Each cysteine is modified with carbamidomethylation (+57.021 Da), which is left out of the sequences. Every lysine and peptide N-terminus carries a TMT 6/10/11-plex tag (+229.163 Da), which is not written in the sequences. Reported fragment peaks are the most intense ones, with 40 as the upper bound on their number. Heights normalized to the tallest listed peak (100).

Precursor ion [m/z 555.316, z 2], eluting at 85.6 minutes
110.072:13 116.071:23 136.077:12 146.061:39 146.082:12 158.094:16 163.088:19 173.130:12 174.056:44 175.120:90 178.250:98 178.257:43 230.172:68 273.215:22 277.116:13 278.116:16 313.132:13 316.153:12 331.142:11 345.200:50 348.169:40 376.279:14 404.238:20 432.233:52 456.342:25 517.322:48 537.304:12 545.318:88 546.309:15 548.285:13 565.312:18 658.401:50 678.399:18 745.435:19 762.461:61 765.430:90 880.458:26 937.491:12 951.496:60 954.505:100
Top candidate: DSILSW[Trp->Kynurenin]R
Confidence: probable, 90%
Molecular formula: C46[13C]4H81N12[15N]O15
Calculated mass: 1108.6080 Da
Matched intensity: 51%
Bonds covered: 6 of 6
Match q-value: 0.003
Protein: Metal dependent phosphohydrolase (Dhaf_3139, B8G0A1)
Precursor neutral mass: 1108.617 Da
Residues whose order the peaks leave open: none
Annotated peaks:
110.072 13 ?
116.071 23 ?
136.077 12 ?
146.061 39 ?
146.082 12 ?
158.094 16 y1-NH3
163.088 19 ?
173.130 12 ?
174.056 44 ?
175.120 90 y1
178.250 98 ?
178.257 43 ?
230.172 68 whole tag
273.215 22 ?
277.116 13 ?
278.116 16 internal-SW[Trp->Kynurenin]
313.132 13 ?
316.153 12 ?
331.142 11 ?
345.200 50 b1
348.169 40 y2-NH3
376.279 14 ?
404.238 20 a2
432.233 52 b2
456.342 25 ?
517.322 48 a3
537.304 12 ?
545.318 88 b3
546.309 15 precursor-H2O++
548.285 13 y4-NH3
565.312 18 y4
658.401 50 b4
678.399 18 y5
745.435 19 b5
762.461 61 ?
765.430 90 y6
880.458 26 ?
937.491 12 ?
951.496 60 ?
954.505 100 ?

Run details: The sample analysed here came from Desulfitobacterium hafniense DCB-2. Recorded for this sample: strain: DCB-2; material: cells; extract: OFF-Gel peptide fraction; fraction: 08. Peptides were produced with trypsin as the protease. How were the spectra acquired? On Orbitrap Fusion Lumos, using HCD.